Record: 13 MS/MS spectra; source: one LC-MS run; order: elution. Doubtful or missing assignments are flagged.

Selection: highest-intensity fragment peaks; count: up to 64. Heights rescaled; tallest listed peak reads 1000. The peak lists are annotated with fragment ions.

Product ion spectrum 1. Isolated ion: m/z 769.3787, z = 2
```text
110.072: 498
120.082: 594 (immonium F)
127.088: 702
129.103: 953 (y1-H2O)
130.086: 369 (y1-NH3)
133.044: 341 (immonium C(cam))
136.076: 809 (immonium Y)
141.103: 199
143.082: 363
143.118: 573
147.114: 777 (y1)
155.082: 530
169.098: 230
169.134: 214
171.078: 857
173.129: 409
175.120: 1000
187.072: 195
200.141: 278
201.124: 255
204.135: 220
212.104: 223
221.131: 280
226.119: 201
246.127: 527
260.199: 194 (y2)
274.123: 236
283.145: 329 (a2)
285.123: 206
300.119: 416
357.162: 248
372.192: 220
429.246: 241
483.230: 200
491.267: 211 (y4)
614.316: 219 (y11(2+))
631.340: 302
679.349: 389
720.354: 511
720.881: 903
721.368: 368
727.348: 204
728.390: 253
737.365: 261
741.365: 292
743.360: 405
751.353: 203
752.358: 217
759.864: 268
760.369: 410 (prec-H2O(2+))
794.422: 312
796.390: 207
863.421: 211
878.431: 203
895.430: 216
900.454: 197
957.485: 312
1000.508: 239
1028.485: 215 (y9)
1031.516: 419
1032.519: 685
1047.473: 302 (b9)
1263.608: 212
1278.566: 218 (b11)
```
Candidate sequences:
1. YFGK[+14.0157]GTYTDC[+57.0215]AIK [35%]

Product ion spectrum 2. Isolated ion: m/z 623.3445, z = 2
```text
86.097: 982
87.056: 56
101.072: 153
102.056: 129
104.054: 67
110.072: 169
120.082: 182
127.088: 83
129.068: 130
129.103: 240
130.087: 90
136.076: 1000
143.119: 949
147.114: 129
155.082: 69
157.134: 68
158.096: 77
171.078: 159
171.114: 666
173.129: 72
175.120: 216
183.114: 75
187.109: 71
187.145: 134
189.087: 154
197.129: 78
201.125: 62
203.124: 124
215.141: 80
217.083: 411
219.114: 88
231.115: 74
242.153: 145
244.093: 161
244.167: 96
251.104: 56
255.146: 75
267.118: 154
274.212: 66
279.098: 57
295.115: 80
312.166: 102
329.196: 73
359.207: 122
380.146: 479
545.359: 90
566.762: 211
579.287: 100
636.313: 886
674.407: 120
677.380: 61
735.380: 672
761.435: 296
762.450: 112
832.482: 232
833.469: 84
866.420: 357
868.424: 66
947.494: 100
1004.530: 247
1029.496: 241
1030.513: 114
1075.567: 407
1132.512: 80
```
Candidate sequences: no confident match

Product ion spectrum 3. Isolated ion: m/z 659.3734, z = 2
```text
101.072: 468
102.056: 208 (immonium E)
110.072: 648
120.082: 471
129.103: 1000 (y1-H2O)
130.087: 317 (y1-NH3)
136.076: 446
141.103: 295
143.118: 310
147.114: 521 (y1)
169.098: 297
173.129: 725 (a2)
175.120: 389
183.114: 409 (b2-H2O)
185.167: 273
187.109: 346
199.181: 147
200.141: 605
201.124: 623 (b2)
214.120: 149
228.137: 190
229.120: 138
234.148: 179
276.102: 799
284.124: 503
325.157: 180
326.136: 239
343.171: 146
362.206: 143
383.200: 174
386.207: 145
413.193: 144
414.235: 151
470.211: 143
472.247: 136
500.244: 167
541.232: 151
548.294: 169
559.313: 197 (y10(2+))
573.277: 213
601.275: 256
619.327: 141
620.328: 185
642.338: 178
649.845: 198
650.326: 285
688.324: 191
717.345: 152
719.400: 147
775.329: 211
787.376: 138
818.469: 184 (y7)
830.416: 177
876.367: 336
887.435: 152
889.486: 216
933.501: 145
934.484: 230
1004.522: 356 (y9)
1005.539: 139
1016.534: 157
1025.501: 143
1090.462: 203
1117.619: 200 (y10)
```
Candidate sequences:
1. SLLDASEEAIK[+14.0157]K [20%]
2. SLLDASE[+14.0157]EAIKK [10%]
3. SLLDASEE[+14.0157]AIKK [10%]
These differ only in where the modification sits.

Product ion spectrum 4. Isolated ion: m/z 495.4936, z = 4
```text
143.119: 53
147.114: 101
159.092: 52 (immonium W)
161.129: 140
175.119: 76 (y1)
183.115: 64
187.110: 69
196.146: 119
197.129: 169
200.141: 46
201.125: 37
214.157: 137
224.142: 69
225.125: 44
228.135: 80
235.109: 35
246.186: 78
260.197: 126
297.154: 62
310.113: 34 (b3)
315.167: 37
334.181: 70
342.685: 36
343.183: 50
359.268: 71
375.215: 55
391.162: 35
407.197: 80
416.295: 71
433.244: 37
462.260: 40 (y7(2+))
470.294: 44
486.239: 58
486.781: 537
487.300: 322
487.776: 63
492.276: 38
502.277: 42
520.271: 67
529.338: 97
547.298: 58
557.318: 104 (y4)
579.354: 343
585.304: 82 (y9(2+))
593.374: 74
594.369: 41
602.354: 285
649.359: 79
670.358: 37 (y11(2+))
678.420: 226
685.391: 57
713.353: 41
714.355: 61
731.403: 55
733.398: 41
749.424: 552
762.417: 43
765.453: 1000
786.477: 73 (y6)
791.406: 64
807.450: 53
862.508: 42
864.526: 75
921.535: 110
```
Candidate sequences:
1. [+27.9949]-HGSWGSGLDMHTKPWVR [35%]

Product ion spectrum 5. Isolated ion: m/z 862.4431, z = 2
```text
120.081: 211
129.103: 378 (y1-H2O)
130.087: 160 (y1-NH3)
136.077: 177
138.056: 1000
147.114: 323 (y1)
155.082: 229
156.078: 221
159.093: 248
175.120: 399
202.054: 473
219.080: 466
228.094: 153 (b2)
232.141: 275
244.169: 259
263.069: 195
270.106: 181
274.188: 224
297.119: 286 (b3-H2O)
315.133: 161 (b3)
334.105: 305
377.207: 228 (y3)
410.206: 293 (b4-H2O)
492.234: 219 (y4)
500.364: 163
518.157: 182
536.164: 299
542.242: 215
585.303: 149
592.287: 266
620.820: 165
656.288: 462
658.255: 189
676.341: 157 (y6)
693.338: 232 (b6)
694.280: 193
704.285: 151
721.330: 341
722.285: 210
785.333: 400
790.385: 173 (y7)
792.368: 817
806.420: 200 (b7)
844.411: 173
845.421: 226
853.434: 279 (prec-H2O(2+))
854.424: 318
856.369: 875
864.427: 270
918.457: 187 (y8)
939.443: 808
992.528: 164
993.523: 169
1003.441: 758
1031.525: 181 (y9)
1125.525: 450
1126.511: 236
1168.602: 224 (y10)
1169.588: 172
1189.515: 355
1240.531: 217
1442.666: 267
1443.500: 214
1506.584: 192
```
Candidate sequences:
1. [+27.9949]-QASIQHIQNAIDTEK [90%]
Explained intensity: 20%; Cleavages seen: 10 of 14; Species: Homo sapiens

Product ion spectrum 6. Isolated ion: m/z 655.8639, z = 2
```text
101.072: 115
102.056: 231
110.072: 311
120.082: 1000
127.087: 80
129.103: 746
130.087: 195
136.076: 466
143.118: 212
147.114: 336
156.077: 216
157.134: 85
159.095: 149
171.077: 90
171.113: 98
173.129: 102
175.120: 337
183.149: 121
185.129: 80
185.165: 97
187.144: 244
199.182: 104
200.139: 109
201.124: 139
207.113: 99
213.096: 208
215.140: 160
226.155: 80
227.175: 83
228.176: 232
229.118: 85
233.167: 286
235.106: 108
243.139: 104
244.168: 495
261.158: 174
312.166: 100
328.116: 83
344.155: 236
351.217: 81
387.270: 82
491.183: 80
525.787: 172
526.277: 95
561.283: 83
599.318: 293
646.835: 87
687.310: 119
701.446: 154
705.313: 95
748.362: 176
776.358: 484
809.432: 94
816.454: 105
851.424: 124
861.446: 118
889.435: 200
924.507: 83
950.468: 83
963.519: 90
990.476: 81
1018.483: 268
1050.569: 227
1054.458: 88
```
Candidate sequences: no confident match

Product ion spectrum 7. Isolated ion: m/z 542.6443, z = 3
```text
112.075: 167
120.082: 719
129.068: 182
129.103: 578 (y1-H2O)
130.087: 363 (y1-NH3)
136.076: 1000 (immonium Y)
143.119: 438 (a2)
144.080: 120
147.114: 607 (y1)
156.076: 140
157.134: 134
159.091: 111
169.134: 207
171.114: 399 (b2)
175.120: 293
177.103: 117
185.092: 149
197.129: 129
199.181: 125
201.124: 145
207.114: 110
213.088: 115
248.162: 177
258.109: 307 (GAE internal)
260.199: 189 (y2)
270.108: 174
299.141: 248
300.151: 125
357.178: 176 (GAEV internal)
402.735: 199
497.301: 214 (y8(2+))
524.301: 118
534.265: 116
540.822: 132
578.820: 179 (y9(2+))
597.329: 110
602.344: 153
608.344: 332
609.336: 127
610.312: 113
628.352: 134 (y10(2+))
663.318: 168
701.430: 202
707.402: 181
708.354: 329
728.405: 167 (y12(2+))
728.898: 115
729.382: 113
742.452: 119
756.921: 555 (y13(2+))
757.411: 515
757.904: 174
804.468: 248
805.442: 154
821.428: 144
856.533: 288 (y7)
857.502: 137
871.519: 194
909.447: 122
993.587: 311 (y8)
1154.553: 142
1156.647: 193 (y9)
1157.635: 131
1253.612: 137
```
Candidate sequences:
1. IGAEVYHNLK[+27.9949]NVIK [75%]

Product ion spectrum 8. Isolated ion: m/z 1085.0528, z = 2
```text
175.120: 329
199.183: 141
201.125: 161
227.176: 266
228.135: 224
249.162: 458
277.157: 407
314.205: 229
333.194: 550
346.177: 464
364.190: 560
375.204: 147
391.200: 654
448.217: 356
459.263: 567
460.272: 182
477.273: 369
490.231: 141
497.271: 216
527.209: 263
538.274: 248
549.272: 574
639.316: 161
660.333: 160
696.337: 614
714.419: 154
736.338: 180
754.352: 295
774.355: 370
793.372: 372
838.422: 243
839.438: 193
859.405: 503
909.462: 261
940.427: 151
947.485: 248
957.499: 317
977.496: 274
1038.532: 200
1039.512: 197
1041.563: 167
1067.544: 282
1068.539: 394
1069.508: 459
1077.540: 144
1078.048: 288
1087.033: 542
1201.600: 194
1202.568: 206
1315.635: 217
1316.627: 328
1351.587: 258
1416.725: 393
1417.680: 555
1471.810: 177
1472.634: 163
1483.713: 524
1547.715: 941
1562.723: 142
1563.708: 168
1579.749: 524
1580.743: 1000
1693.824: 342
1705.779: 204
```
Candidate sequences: no confident match

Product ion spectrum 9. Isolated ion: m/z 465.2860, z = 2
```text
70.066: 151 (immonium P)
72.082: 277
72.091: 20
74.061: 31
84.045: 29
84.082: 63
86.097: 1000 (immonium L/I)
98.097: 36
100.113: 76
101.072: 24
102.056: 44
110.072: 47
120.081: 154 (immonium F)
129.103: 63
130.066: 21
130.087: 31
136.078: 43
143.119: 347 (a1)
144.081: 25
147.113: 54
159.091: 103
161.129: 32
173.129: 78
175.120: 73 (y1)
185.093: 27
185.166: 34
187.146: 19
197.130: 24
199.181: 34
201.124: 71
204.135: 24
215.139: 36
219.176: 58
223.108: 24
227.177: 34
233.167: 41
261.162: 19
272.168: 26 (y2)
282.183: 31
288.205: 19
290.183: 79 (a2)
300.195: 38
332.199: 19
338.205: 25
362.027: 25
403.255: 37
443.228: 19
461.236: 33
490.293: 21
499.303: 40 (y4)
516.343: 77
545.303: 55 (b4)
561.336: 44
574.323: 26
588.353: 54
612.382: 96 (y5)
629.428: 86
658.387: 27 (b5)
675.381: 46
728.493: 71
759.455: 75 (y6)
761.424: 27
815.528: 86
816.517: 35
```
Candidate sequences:
1. [+57.0215]-IFINLPR [70%]

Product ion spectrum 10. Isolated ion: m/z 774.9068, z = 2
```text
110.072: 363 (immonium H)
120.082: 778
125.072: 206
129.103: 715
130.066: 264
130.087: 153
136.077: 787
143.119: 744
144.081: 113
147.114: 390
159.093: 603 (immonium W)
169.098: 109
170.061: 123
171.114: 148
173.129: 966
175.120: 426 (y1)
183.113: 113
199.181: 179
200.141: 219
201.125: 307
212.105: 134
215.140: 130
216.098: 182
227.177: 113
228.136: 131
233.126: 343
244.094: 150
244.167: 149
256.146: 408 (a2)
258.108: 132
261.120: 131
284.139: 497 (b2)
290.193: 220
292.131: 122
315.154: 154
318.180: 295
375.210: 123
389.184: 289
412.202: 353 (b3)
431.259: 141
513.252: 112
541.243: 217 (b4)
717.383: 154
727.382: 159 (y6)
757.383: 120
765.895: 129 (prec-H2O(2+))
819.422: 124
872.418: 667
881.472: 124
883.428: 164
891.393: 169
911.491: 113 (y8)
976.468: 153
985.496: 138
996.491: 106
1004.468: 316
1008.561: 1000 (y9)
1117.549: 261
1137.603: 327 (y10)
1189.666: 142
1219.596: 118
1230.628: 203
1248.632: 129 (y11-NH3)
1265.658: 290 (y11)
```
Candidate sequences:
1. PWQEPALNTHLSR [99%]
Explained intensity: 29%; Cleavages seen: 6 of 12; Species: Homo sapiens

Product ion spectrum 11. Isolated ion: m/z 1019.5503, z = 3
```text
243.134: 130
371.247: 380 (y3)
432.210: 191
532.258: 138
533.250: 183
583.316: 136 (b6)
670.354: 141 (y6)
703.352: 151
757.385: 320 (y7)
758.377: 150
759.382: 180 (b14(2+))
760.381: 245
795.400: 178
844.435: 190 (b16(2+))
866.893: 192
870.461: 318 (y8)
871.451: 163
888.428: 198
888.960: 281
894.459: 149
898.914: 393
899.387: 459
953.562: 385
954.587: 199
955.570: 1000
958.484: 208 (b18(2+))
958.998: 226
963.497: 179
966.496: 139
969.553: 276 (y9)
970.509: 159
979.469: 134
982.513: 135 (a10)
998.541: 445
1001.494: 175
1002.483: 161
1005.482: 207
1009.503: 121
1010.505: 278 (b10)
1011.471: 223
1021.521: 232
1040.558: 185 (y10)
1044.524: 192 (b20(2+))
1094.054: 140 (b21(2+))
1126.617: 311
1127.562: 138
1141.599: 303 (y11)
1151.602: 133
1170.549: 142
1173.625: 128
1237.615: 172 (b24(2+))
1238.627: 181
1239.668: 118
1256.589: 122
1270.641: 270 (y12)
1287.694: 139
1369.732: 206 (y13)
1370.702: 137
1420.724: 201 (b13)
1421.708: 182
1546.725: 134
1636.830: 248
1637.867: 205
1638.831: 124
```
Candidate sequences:
1. IGPSEVENALMK[+14.0157]HPAVVETAVISSPDPVR [35%]

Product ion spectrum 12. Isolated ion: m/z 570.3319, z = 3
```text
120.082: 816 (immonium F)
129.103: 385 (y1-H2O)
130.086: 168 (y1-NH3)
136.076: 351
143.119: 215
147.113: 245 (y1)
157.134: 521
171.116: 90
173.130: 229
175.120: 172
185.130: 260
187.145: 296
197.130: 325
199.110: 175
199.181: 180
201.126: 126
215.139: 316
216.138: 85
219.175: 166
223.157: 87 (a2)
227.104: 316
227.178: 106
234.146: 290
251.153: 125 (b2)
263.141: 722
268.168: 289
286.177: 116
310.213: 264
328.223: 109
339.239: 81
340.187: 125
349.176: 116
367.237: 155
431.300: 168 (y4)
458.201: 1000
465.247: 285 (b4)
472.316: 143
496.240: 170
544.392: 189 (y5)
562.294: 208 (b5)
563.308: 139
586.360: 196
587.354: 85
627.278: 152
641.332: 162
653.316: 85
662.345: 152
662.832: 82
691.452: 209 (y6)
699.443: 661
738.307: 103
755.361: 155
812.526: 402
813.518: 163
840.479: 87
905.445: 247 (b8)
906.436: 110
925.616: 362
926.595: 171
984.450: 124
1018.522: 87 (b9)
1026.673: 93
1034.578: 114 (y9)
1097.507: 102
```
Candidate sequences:
1. HLVDPIDDLFLAAK[+14.0157]K [85%]
Explained intensity: 23%; Cleavages seen: 9 of 14; Species: Homo sapiens

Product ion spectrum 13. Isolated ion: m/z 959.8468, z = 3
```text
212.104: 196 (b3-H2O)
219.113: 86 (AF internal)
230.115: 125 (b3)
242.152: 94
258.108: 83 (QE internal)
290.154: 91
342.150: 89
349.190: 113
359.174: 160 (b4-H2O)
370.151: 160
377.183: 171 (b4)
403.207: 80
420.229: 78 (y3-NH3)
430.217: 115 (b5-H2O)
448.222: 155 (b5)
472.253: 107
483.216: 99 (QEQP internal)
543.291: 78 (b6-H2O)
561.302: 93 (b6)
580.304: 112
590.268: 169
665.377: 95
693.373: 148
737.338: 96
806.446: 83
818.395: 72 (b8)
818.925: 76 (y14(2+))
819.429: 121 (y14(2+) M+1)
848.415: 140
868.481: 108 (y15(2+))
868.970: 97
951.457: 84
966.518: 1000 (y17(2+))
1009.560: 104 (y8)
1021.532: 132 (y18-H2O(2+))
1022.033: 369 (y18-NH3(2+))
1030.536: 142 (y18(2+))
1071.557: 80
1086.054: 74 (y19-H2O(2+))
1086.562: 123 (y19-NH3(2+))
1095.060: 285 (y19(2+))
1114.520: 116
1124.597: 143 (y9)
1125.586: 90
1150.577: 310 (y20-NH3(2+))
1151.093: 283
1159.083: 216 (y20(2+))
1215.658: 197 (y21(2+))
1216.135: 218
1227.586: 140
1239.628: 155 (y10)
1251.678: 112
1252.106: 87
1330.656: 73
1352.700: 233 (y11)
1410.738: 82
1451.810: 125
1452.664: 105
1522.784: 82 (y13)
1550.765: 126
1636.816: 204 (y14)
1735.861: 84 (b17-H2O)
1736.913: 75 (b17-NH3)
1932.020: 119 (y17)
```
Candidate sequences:
1. ASAFALQEQPVVNAVIDDTTK[+14.0157]EVVYR [60%]
2. ASAFALQEQPVVNAVIDDTTKE[+14.0157]VVYR [20%]
These differ only in where the modification sits.
Species: Homo sapiens

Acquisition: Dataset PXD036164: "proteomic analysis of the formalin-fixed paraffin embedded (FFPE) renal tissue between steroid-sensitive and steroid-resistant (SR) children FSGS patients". This sample is of Homo sapiens origin. Proteins were digested with trypsin. MS instrument: Q Exactive HF | fragmentation: HCD.